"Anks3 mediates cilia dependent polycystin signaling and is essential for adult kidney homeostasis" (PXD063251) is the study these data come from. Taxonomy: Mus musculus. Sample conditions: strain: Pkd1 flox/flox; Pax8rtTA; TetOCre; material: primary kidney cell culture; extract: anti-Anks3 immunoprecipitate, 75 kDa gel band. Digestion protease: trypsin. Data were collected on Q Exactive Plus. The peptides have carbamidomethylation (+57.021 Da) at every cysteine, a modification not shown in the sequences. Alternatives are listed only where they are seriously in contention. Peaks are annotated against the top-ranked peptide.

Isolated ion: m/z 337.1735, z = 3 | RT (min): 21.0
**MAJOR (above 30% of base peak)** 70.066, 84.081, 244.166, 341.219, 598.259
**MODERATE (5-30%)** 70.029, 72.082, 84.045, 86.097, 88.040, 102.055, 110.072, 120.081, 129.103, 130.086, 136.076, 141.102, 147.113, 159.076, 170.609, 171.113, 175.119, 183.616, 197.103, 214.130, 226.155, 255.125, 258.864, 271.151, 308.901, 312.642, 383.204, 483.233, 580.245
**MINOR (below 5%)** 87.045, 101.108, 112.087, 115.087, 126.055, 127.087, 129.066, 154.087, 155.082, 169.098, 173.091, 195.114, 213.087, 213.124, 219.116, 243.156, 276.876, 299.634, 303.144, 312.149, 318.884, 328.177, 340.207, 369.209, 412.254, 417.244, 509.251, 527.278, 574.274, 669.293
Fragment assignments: 147.113: y1 +K, 244.166: y2 +P, 341.219: y3 +P, 171.113: y3++, 412.254: y4 +A, 527.278: y5 +D, 214.130: b2 +GR, 271.151: b3 +G, 483.233: b5 +PD, 598.259: b6 +D, 299.634: b6++, 669.293: b7 +A, 129.103: y1-H2O, 130.086: y1-NH3, 226.155: y2-H2O, 197.103: b2-NH3, 580.245: b6-H2O, 243.156: a3, 127.087: int GP-CO, 141.102: int AP-CO, 155.082: int GP, 169.098: int AP, 195.114: int PP, 213.087: int PD, 70.066: imm P, 84.081: imm K-NH3, 88.040: imm D, 101.108: imm K, 112.087: imm R-NH3
What it could be:
* GRGPDDAPPK [99%]
Formula: C42H68N14O15
Calculated monoisotopic mass: 1008.4989 Da
Source protein: A-kinase anchoring protein 17A (Akap17a, A0AAA9WW07)
Residues: 621-630
Taxon: Mus musculus
Order not shown by the fragments: G1-R2, P4-D5